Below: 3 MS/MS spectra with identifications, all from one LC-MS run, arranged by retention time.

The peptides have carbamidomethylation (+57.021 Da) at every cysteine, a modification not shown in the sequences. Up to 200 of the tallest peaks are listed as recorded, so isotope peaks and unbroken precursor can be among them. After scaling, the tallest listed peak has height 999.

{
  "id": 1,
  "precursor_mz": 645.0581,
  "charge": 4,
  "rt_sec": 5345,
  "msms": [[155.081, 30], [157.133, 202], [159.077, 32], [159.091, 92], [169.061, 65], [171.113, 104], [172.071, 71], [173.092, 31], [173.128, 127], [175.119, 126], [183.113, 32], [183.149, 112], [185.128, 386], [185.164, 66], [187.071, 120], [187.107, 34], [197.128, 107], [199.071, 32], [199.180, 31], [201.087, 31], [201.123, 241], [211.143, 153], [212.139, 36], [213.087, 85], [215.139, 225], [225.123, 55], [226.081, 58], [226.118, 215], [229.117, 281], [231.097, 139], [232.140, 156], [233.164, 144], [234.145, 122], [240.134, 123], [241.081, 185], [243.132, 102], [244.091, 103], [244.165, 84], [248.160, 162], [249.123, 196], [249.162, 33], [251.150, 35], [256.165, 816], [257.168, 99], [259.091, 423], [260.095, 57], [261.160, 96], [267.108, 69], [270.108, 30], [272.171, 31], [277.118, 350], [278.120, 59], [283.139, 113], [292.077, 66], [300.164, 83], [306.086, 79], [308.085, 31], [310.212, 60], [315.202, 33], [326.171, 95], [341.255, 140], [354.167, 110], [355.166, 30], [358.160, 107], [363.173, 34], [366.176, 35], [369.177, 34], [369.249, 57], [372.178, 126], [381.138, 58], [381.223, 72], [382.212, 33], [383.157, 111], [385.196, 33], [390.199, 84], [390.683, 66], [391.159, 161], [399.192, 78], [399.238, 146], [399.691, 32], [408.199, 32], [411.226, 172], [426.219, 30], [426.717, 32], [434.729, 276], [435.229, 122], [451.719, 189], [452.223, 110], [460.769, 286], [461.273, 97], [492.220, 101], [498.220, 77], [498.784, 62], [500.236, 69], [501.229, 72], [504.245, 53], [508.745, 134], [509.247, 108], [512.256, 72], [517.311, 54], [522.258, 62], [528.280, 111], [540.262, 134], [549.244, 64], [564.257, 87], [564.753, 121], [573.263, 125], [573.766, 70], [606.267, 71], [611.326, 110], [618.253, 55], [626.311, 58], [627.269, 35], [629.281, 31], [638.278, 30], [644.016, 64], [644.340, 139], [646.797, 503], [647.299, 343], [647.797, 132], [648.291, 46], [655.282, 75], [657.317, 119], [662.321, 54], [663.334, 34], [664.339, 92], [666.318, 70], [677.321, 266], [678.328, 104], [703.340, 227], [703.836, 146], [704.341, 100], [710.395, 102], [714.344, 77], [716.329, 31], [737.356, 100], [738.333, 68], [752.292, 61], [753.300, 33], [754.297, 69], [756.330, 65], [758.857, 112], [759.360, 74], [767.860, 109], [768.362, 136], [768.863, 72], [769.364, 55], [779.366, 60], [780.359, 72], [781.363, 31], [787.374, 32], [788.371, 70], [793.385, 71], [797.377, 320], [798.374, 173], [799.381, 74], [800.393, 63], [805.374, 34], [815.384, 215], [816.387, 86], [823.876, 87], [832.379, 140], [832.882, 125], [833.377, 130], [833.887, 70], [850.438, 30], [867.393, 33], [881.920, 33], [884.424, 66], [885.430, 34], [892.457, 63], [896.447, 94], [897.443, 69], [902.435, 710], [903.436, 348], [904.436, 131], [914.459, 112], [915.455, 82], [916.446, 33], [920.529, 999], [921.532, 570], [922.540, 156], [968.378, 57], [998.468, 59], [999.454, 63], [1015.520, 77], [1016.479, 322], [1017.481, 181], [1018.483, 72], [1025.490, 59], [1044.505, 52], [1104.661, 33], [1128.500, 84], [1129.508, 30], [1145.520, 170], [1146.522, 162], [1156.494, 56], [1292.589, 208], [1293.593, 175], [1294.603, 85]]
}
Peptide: GNKVEEGTVEEIFENPQHEYTK, 99%
Peak annotations: [(902.435, "y7"), (646.797, "y10^2"), (903.436, "y7 M+1"), (647.299, "y10^2 M+1"), (1016.479, "y8"), (797.377, "b8-18"), (677.321, "y5"), (703.340, "y11^2"), (815.384, "b8"), (1292.589, "y10"), (451.719, "y7^2"), (1017.481, "y8 M+1"), (1293.593, "y10 M+1"), (798.374, "b8-18 M+1"), (411.226, "y3"), (1145.520, "y9"), (248.160, "y2"), (1146.522, "y9 M+1"), (391.159, "int(FEN)"), (399.238, "b4"), (703.836, "y11^2 M+1"), (832.379, "y13^2"), (768.362, "y12^2 M+1"), (508.745, "y8^2"), (540.262, "y4"), (647.797, "y10^2 M+2"), (904.436, "y7 M+2"), (833.377, "y13^2 M+2"), (372.178, "int(EEI)"), (832.882, "y13^2 M+1"), (573.263, "y9^2"), (564.753, "y9-17^2"), (657.317, "b6"), (283.139, "b3-17"), (914.459, "b9"), (758.857, "y12-18^2"), (528.280, "b5"), (452.223, "y7^2 M+1"), (354.167, "int(EEI-18)"), (767.860, "y12^2"), (509.247, "y8^2 M+1"), (358.160, "int(VEE)"), (678.328, "y5 M+1"), (492.220, "int(PQHE)"), (704.341, "y11^2 M+2"), (896.447, "b9-18"), (823.876, "y13-17^2"), (564.257, "y9-18^2"), (816.387, "b8 M+1"), (1294.603, "y10 M+2"), (390.199, "int(EIF)"), (1128.500, "y9-17"), (300.164, "b3"), (915.455, "b9 M+1"), (399.192, "b8-18^2"), (714.344, "b7"), (655.282, "int(PQHEY)"), (799.381, "b8-18 M+2"), (759.360, "y12-18^2 M+1"), (381.223, "b4-18"), (1018.483, "y8 M+2"), (768.863, "y12^2 M+2"), (172.071, "b2"), (788.371, "y6-17"), (573.766, "y9^2 M+1"), (500.236, "y8-17^2"), (897.443, "b9-18 M+1"), (884.424, "y7-18"), (756.330, "int(PQHEYT)"), (999.454, "y8-17"), (522.258, "b10^2"), (998.468, "y8-18"), (1025.490, "y17^2"), (769.364, "y12^2 M+3"), (504.245, "int(IFEN)"), (805.374, "y6"), (885.430, "y7-18 M+1"), (382.212, "b4-17"), (881.920, "y14^2"), (249.162, "y2 M+1"), (787.374, "y6-18"), (408.199, "b8^2"), (399.691, "b8-18^2 M+1"), (272.171, "a3"), (1129.508, "y9-17 M+1"), (638.278, "y10-17^2")]

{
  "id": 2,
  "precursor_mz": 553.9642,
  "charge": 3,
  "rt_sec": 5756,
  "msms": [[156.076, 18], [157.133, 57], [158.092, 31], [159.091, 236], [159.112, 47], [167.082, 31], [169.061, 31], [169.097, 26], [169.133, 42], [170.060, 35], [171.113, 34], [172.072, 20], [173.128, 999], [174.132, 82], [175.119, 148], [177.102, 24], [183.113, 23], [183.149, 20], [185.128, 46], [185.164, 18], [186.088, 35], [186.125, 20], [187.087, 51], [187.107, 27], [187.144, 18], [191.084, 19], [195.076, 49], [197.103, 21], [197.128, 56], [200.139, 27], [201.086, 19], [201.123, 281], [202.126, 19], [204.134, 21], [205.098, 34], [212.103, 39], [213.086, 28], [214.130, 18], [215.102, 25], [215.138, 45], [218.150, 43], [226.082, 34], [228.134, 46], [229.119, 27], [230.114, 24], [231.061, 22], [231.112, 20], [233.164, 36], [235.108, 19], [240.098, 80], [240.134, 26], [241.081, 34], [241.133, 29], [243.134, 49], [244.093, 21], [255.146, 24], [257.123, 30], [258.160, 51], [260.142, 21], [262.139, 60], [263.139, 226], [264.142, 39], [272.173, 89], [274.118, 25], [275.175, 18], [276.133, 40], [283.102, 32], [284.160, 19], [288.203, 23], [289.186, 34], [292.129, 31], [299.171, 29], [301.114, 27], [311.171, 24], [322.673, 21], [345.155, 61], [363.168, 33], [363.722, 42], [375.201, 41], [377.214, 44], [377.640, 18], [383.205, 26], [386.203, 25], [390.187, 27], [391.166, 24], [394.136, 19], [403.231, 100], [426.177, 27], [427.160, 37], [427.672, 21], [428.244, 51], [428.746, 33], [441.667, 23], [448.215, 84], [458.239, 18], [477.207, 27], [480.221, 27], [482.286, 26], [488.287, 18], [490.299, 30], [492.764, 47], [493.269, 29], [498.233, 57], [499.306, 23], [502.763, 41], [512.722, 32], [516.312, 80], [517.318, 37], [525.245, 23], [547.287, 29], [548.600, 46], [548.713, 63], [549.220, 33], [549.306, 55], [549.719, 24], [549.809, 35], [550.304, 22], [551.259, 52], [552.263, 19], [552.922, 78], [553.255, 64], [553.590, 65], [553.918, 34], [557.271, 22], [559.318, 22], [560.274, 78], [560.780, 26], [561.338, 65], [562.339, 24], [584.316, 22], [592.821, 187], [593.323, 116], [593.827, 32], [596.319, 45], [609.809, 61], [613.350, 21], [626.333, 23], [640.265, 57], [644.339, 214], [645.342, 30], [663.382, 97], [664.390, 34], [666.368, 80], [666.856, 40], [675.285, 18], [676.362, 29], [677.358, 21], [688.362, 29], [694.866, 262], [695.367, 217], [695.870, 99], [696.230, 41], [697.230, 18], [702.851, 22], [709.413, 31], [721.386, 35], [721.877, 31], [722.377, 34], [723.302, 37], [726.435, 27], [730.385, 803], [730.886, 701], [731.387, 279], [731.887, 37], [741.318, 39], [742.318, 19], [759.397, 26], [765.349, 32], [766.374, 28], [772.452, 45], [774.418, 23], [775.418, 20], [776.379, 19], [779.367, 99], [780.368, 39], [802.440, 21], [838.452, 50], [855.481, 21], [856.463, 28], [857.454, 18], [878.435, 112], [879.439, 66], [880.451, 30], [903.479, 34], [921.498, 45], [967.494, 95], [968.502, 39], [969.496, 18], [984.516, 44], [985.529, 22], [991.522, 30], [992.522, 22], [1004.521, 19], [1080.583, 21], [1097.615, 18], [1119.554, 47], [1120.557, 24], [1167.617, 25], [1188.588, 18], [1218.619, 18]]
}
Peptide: SIAGFSIEELNARPR, 99%
Peak annotations: [(173.128, "a2"), (730.385, "y13^2"), (730.886, "y13^2 M+1"), (201.123, "b2"), (731.387, "y13^2 M+2"), (694.866, "b13^2"), (695.367, "b13^2 M+1"), (592.821, "y10^2"), (175.119, "y1"), (593.323, "y10^2 M+1"), (695.870, "b13^2 M+2"), (967.494, "y8-17"), (272.173, "y2"), (174.132, "a2 M+1"), (157.133, "int(IA-28)"), (549.306, "y9^2"), (428.244, "y7^2"), (838.452, "y7-17"), (243.134, "int(IE)"), (492.764, "y8^2"), (185.128, "int(IA)"), (228.134, "int(LN)"), (215.138, "int(IE-28)"), (596.319, "y5-17"), (984.516, "y8"), (363.722, "y6^2"), (276.133, "int(AGF)"), (968.502, "y8-17 M+1"), (731.887, "y13^2 M+3"), (549.809, "y9^2 M+1"), (186.088, "int(NA)"), (721.386, "y13-18^2"), (205.098, "int(GF)"), (722.377, "y13-17^2 M+1"), (363.168, "int(AGFS)"), (428.746, "y7^2 M+1"), (593.827, "y10^2 M+2"), (158.092, "y1-17"), (292.129, "int(GFS)"), (721.877, "y13-17^2"), (709.413, "y6-17"), (676.362, "b7"), (299.171, "int(LNA)"), (493.269, "y8^2 M+1"), (726.435, "y6"), (200.139, "int(LN-28)"), (482.286, "y4-17"), (274.118, "int(GFS-18)"), (1167.617, "y10-17"), (311.171, "b4-18"), (177.102, "int(GF-28)"), (255.146, "y2-17"), (183.113, "b2-18"), (499.306, "y4"), (613.350, "y5"), (1080.583, "y9-17"), (855.481, "y7"), (202.126, "b2 M+1"), (235.108, "int(FS)"), (458.239, "b5-18"), (1097.615, "y9")]
Likely also present: QEWVDTMKPVWDK/3 at m/z 554.60, with y2 262.139, y3 448.215, y4 547.287, y5 644.339, y7 903.479, y8 1004.521, y9 1119.554, y10 1218.619

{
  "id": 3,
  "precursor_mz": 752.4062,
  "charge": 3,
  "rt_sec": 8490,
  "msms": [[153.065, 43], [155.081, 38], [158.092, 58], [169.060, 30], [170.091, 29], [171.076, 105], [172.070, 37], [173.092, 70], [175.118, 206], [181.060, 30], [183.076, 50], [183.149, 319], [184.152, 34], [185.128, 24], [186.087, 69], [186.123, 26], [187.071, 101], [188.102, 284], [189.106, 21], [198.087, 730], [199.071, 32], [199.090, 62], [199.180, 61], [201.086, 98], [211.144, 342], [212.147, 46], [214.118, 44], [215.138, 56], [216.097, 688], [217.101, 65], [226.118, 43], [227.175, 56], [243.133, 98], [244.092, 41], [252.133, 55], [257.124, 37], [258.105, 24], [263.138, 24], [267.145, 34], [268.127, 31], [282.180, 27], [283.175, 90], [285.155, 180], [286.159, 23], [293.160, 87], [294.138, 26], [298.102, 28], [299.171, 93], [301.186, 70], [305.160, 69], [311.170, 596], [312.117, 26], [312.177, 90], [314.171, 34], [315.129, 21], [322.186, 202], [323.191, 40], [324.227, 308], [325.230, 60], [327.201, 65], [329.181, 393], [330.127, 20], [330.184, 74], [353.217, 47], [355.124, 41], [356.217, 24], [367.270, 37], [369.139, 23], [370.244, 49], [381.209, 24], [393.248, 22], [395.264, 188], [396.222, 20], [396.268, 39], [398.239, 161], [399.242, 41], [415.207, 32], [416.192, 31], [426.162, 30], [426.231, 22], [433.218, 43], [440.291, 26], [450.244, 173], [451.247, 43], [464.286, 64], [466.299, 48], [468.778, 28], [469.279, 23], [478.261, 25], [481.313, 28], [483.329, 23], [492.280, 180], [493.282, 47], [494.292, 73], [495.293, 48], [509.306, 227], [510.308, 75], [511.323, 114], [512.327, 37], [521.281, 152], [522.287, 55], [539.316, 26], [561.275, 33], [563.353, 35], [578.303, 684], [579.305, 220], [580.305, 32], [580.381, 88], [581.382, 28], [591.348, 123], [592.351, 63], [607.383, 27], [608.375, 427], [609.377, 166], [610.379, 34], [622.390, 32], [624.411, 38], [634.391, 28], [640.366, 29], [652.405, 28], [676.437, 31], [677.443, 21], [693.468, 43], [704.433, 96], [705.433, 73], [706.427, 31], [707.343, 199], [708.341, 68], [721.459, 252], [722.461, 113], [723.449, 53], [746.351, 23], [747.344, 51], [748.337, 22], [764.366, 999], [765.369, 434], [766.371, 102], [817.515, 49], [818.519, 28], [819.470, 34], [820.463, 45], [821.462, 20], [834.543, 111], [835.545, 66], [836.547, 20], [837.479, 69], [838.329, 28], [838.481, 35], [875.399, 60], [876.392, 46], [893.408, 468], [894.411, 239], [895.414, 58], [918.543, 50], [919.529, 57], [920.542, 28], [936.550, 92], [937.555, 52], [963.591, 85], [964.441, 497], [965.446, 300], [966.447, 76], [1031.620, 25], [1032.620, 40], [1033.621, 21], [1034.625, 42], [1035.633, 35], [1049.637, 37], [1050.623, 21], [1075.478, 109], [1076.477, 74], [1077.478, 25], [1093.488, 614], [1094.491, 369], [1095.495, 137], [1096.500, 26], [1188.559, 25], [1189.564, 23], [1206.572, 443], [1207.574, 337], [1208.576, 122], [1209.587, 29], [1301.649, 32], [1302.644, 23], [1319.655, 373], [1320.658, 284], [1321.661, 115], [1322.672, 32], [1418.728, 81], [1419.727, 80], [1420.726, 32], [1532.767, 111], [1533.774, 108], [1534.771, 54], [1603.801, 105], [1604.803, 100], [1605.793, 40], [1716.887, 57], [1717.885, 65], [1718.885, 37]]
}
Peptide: NTIPILANVLIEAEGEGAQFR, 99%
Peak annotations: [(764.366, "y7"), (198.087, "b2-18"), (216.097, "b2"), (578.303, "y5"), (1093.488, "y10"), (311.170, "b3-18"), (964.441, "y9"), (893.408, "y8"), (1206.572, "y11"), (765.369, "y7 M+1"), (608.375, "int(PILANV)"), (329.181, "b3"), (1319.655, "y12"), (1094.491, "y10 M+1"), (211.144, "int(IP)"), (1207.574, "y11 M+1"), (183.149, "int(IP-28)"), (324.227, "int(IPI)"), (965.446, "y9 M+1"), (188.102, "a2"), (1320.658, "y12 M+1"), (894.411, "y8 M+1"), (509.306, "int(PILAN)"), (579.305, "y5 M+1"), (175.118, "y1"), (322.186, "y2"), (707.343, "y6"), (395.264, "int(PILA)"), (285.155, "int(ANV)"), (450.244, "y3"), (609.377, "int(PILANV) M+1"), (398.239, "a4"), (521.281, "y4"), (1095.495, "y10 M+2"), (1208.576, "y11 M+2"), (1321.661, "y12 M+2"), (511.323, "a5"), (1532.767, "y14"), (1075.478, "y10-18"), (1533.774, "y14 M+1"), (1603.801, "y15"), (766.371, "y7 M+2"), (187.071, "int(EG)"), (1604.803, "y15 M+1"), (201.086, "int(EA)"), (243.133, "int(IE)"), (299.171, "int(LAN)"), (936.550, "b9"), (312.177, "b3-18 M+1"), (1418.728, "y13"), (1419.727, "y13 M+1"), (966.447, "y9 M+2"), (510.308, "int(PILAN) M+1"), (1076.477, "y10-18 M+1"), (330.184, "b3 M+1"), (301.186, "a3"), (173.092, "int(EA-28)"), (305.160, "y2-17"), (837.479, "b8"), (186.087, "int(AN)"), (708.341, "y6 M+1"), (1717.885, "b17-17"), (217.101, "b2 M+1"), (327.201, "int(NVL)"), (199.090, "b2-18 M+1"), (199.180, "int(IL-28)"), (325.230, "int(IPI) M+1"), (875.399, "y8-18"), (895.414, "y8 M+2"), (158.092, "y1-17"), (919.529, "b9-17"), (1716.887, "y16"), (215.138, "int(TI)"), (227.175, "int(IL)"), (522.287, "y4 M+1"), (1534.771, "y14 M+2"), (937.555, "b9 M+1"), (747.344, "y7-17"), (183.076, "int(EA-18)"), (918.543, "b9-18"), (212.147, "int(IP) M+1"), (214.118, "int(NV)"), (451.247, "y3 M+1"), (433.218, "y3-17"), (399.242, "a4 M+1"), (244.092, "int(GEG)"), (323.191, "y2 M+1"), (1605.793, "y15 M+2"), (396.268, "int(PILA) M+1"), (1718.885, "b17-17 M+1"), (257.124, "int(GAQ)"), (512.327, "a5 M+1"), (1049.637, "b10"), (838.481, "b8 M+1"), (314.171, "int(IEA)"), (610.379, "int(PILANV) M+2"), (184.152, "int(IP-28) M+1"), (819.470, "b8-18"), (561.275, "y5-17"), (1301.649, "y12-18"), (199.071, "b2-17"), (580.305, "y5 M+2"), (1322.672, "y12 M+3"), (1420.726, "y13 M+2"), (169.060, "int(EG-18)"), (1209.587, "y11 M+3"), (652.405, "b6"), (634.391, "b6-18"), (186.123, "int(NV-28)"), (539.316, "b5"), (312.117, "int(EAE-18)"), (1096.500, "y10 M+3"), (1077.478, "y10-18 M+2"), (1188.559, "y11-18"), (1031.620, "b10-18"), (356.217, "int(LIE)"), (185.128, "int(LA)"), (746.351, "y7-18"), (286.159, "int(ANV) M+1"), (1302.644, "y12-18 M+1"), (1189.564, "y11-18 M+1"), (426.231, "b4"), (315.129, "int(GEGA)"), (189.106, "a2 M+1"), (330.127, "int(EAE)")]

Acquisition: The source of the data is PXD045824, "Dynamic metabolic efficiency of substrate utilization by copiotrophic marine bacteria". Species in the dataset: Alteromonas macleodii and Ruegeria pomeroyi DSS-3. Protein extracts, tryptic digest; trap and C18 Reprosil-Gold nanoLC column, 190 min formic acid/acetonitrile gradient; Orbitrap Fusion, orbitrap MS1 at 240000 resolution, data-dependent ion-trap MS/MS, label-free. The digestion used trypsin. Measured on Orbitrap Fusion.